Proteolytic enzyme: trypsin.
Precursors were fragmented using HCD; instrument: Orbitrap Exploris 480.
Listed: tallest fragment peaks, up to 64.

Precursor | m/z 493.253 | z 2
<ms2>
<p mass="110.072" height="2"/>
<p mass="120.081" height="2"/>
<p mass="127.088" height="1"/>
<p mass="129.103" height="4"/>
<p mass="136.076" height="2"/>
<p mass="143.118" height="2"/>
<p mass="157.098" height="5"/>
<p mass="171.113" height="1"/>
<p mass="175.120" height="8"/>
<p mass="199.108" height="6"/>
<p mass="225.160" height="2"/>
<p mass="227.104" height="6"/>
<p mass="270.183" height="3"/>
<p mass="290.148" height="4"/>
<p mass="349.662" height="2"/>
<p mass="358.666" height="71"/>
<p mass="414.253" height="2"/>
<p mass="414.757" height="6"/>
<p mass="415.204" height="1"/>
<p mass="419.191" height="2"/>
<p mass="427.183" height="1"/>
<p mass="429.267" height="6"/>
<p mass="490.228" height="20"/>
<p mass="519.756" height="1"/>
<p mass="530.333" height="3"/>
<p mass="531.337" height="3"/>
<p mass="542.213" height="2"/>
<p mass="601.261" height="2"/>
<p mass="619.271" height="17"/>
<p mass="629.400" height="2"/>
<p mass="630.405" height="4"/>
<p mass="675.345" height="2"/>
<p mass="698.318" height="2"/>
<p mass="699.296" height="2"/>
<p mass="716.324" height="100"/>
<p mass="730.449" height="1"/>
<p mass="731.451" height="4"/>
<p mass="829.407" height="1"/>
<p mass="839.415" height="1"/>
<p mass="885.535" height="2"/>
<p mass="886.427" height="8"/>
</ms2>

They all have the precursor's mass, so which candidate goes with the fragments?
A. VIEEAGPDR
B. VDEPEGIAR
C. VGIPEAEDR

Choice C, VGIPEAEDR. In terms of matched b and y ions, the counts are 3 for A, 2 for B and 12 for C.

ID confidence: 99%
Annotation: y6+ (716.324) | y6++ (358.666) | y4+ (490.228) | y5+ (619.271) | y8+ (886.427) | y1+ (175.120) | PE-CO internal (199.108) | PE internal (227.104) | b2+ (157.098) | y2+ (290.148) | a2+ (129.103) | b3+ (270.183) | y6-NH3+ (699.296) | y6-H2O++ (349.662) | y3+ (419.191) | y6-H2O+ (698.318) | y5-H2O+ (601.261) | GI-CO internal (143.118) | PEAED internal (542.213) | y7++ (415.204) | GI internal (171.113) | PEAE internal (427.183) | y7+ (829.407)